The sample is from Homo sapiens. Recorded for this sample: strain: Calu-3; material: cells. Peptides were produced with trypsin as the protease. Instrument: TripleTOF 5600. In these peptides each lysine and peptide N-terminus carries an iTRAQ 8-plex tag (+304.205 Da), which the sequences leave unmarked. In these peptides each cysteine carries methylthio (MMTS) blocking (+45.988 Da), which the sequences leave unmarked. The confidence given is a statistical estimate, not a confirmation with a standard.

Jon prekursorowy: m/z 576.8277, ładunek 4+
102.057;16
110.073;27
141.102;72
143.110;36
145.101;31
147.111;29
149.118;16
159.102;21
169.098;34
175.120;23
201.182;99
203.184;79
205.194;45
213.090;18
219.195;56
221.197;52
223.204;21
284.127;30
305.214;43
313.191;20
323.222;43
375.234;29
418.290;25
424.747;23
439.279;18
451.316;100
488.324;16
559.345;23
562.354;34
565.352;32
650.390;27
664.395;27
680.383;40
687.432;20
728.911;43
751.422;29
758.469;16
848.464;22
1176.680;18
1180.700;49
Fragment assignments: 424.747 is y5^2, 439.279 is b3-H2O^2, 451.316 is y1, 562.354 is b5^2, 565.352 is y2, 664.395 is b7^2, 680.383 is y3, 728.911 is b8^2, 751.422 is y4, 848.464 is y5, 1180.700 is b6
Rank 1: KGTVEGFEPADNK
Confidence: secure, 99%
Other possibilities: none
Modifications: only the fixed ones; Calculated monoisotopic mass: 2303.2889 Da; Bond coverage: 8 of 12; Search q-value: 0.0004